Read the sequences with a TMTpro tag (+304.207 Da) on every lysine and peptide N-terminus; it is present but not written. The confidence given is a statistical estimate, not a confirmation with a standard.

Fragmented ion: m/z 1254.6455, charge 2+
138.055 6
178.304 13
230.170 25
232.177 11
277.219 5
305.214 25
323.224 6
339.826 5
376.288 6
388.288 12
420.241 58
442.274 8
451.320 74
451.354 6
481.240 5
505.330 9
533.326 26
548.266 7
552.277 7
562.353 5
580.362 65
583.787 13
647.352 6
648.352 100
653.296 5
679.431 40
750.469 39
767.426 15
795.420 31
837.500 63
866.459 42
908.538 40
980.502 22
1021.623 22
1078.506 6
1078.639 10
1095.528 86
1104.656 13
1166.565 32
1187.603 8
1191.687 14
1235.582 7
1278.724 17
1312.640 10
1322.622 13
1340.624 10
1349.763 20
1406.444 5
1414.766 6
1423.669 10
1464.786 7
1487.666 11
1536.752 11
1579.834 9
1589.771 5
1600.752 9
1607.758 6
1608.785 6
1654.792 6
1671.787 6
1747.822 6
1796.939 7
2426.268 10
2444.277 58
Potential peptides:
  DLDFANDASSM(ox)LASAVEK (prob. 99%)
Modifications: oxidation on M11; Molecular formula: C95[13C]14H176N22[15N]4O38S; Calculated monoisotopic mass: 2507.2711 Da; Precursor mass error: +2.1 ppm; Cleavages seen: 16 of 17; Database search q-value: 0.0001; Source protein: Inositol 1,4,5-trisphosphate-gated calcium channel ITPR3 (Itpr3, P70227); Protein positions: 441-458; Neutral mass: 2507.276 Da; Order not shown by the fragments: none
Annotation:
451.320,y1+
580.362,y2+
679.431,y3+
750.469,y4+
837.500,y5+
908.538,y6+
1021.623,y7+
420.241,b1+
533.326,b2+
648.352,b3+
795.420,b4+
866.459,b5+
980.502,b6+
1095.528,b7+
1166.565,b8+
1340.624,b10+
1487.666,b11+
1600.752,b12+
1671.787,b13+
562.353,y2-H2O+
1104.656,y8-CH4SO+
1191.687,y9-CH4SO+
1278.724,y10-CH4SO+
1349.763,y11-CH4SO+
1464.786,y12-CH4SO+
1796.939,y15-CH4SO+
1078.506,b7-NH3+
1235.582,b9-H2O+
1322.622,b10-H2O+
1423.669,b11-CH4SO+
1536.752,b12-CH4SO+
505.330,a2+
767.426,a4+
1312.640,a10+
305.214,cleaved tag

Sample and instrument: The sample was taken from Mus musculus. Recorded for this sample: strain: C57BL/6J; genotype: wild type; mixed in run: ages 6, 15, 24 and 30 months. The protease here was trypsin. The data come from Orbitrap Fusion Lumos.